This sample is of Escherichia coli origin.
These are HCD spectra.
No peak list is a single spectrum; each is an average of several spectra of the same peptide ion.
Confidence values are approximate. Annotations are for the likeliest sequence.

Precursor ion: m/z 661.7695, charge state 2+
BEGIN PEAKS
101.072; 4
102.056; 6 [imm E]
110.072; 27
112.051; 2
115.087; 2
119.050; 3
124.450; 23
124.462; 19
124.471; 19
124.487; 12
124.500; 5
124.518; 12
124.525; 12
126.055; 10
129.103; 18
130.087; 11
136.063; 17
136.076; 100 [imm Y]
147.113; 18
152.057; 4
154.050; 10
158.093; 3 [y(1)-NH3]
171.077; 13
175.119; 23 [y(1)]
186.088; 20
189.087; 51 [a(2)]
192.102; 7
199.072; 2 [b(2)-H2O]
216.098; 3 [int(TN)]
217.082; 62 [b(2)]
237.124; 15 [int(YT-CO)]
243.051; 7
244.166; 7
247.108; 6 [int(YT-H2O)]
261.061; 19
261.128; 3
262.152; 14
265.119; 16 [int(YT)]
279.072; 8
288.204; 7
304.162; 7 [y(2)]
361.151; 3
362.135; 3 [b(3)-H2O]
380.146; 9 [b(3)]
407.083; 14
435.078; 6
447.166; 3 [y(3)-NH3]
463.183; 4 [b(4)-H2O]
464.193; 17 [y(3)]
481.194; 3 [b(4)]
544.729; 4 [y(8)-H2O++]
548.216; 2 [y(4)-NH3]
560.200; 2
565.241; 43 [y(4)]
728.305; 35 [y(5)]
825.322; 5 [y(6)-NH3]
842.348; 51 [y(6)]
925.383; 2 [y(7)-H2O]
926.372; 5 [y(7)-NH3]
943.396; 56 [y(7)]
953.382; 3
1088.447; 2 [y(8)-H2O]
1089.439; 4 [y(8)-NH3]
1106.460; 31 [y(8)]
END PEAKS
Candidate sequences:
* SEYTNYTC(cam)ER: 0.99
Formula: C54H79N15O22S
Theoretical neutral mass: 1321.5245 Da
Source protein: Mating pair stabilization protein TraN (traN, P24082)
Protein's organism: Escherichia coli
Order not fixed by the main ion series: S1-E2